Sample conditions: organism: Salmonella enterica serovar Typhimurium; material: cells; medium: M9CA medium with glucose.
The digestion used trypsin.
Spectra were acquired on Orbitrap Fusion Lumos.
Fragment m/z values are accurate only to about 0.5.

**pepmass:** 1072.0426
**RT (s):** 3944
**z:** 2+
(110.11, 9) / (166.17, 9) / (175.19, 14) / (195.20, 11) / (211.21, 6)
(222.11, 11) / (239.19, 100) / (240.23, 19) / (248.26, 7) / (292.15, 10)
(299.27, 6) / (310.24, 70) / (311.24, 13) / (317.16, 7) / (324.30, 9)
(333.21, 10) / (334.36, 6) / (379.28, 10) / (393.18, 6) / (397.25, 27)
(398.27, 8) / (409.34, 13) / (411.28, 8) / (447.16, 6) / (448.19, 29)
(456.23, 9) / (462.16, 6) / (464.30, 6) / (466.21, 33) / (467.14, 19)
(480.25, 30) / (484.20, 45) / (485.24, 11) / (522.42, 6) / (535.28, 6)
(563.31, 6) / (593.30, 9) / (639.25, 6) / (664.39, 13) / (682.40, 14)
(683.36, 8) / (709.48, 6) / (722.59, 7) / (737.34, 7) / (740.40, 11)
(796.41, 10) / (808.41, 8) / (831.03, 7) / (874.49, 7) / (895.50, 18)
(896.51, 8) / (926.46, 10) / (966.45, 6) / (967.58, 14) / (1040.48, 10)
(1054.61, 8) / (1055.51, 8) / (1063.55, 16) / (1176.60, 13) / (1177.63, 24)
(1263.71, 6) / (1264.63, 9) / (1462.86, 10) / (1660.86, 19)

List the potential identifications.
{"THASSPTPTSPLASANTISFR": "confident"}

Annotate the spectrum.
239.19 is b2 | 310.24 is b3 | 484.20 is b5 | 466.21 is b5-18 | 397.25 is b4 | 1177.63 is b12 | 895.50 is y8 | 682.40 is b7 | 967.58 is b10 | 175.19 is y1 | 1176.60 is y11 | 664.39 is b7-18 | 409.34 is y3 | 485.24 is b5+i | 222.11 is b2-17 | 292.15 is b3-18 | 379.28 is b4-18 | 456.23 is a5 | 110.11 is H immonium | 808.41 is y7 | 398.27 is b4+i | 896.51 is y8+i | 737.34 is y6 | 722.59 is y14-18^2 | 563.31 is b6-18 | 966.45 is y9 | 211.21 is a2 | 1263.71 is y12 | 522.42 is y4